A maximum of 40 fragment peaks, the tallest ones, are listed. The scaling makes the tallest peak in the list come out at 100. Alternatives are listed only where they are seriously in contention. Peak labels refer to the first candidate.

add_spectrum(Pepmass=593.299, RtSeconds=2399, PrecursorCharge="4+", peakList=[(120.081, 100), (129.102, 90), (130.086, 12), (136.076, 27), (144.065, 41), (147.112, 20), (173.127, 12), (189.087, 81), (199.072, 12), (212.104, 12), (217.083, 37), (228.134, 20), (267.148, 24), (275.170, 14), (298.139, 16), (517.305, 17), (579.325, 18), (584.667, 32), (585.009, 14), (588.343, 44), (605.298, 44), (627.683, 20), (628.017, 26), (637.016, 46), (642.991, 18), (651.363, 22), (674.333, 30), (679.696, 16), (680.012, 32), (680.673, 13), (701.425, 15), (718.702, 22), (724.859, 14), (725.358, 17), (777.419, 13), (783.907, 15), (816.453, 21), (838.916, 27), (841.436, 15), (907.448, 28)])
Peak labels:
m/z 147.112: y1 +K
m/z 275.170: y3 +GA
m/z 517.305: y5 +NK
m/z 588.343: y6 +A
m/z 701.425: y7 +I
m/z 816.453: y8 +D
m/z 674.333: y13²⁺
m/z 724.859: y14²⁺ +T
m/z 838.916: y16²⁺ +DI
m/z 907.448: y17²⁺ +H
m/z 605.298: y17³⁺
m/z 642.991: y18³⁺ +I
m/z 718.702: y20³⁺ +VQ
m/z 217.083: b2 +DT
m/z 129.102: y1-H2O
m/z 130.086: y1-NH3
m/z 199.072: b2-H2O
m/z 298.139: b3-H2O
m/z 189.087: a2
m/z 228.134: internal VQ
m/z 725.358: y14²⁺ isotope
Candidates, best first:
#1 DTVQIHDITGKDCQDIANKGAK (very high)
Molecular formula: C98H164N30O36S
Theoretical neutral mass: 2369.1645 Da
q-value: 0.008
Protein match: Fibrinogen gamma chain (FGG, P02679)
Protein positions: 167-188
Taxon: Homo sapiens
Precursor neutral mass: 2369.167 Da
Residues the ladder does not order: D1-T2, V3-Q4, D7-I8, G10-Q14, N18-K19, G20-A21

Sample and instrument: Derived from Homo sapiens. Sample conditions: material: L-PRF conditioned medium; extract: conditioned medium, 3 kDa ultrafiltration. Digestion was done with trypsin. Mass spectrometer LTQ Orbitrap Elite, fragmentation HCD.